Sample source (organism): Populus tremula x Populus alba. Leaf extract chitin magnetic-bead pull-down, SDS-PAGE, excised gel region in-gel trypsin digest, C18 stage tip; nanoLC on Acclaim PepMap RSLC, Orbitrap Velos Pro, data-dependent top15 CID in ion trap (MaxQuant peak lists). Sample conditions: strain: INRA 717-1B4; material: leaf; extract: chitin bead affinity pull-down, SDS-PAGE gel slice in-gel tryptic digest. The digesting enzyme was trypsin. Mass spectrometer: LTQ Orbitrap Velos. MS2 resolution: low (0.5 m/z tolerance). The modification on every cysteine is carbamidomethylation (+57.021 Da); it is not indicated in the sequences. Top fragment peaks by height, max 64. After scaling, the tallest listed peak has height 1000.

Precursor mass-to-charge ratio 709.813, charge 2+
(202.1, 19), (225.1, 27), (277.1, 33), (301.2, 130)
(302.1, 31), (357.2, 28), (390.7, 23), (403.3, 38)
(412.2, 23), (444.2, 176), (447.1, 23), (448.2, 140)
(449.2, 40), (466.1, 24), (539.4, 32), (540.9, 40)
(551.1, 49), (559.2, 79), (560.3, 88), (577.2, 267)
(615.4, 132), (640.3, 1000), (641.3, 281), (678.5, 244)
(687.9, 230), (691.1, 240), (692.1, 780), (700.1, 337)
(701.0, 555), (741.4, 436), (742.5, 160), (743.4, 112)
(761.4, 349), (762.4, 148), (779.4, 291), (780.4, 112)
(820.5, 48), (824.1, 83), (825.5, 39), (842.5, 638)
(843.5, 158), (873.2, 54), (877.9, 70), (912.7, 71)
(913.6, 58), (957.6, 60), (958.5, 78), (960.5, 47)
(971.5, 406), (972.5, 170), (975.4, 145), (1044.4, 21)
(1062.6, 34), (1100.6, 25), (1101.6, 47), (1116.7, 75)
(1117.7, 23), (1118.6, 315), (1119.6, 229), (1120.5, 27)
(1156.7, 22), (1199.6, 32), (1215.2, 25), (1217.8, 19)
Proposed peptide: DGQFETTPVSHSGG, 99%
PTMs: none | Cleavages seen: 8 of 13 | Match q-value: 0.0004 | Order not fixed by the main ion series: D1-Q3, P8-V9, S12-G14
Fragment annotation: 202.1 y3-H2O | 301.2 b3 | 357.2 y4 | 444.2 y5 | 448.2 b4 | 449.2 b4 isotope | 559.2 b5-H2O | 560.3 b5-NH3 | 577.2 b5 | 640.3 y7 | 641.3 y7 isotope | 678.5 b6 | 701.0 p-H2O^2+ | 741.4 y8 | 742.5 y8 isotope | 761.4 b7-H2O | 779.4 b7 | 780.4 b7 isotope | 842.5 y9 | 843.5 y9 isotope | 957.6 b9-H2O | 958.5 b9-NH3 | 971.5 y10 | 972.5 y10 isotope | 975.4 b9 | 1044.4 b10-H2O | 1062.6 b10 | 1100.6 y11-H2O | 1118.6 y11 | 1119.6 y11 isotope | 1199.6 b11